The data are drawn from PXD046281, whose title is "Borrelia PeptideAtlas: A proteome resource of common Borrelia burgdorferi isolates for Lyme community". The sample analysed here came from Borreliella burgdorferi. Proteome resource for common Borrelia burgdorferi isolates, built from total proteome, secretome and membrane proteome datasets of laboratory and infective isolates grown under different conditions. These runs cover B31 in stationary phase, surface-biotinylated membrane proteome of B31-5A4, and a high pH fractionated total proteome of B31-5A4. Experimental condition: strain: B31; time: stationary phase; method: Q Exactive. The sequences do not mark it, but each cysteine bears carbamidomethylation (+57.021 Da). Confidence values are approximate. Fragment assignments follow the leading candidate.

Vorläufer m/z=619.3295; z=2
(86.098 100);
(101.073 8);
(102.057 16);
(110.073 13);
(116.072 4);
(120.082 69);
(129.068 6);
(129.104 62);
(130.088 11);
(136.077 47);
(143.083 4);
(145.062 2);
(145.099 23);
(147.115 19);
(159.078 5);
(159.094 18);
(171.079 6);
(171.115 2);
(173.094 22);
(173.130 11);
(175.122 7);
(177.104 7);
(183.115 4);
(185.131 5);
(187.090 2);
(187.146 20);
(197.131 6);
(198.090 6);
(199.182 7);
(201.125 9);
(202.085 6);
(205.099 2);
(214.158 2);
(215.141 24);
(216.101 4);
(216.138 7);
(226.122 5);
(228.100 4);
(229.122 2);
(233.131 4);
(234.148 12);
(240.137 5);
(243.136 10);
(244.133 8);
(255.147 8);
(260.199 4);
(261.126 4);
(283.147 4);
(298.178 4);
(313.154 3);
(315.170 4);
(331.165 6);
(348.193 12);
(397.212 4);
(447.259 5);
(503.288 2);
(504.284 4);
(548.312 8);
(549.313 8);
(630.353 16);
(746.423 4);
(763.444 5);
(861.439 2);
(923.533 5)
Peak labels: no ion series assigned
Best match: no peptide assigned
Neutral mass: 1236.644 Da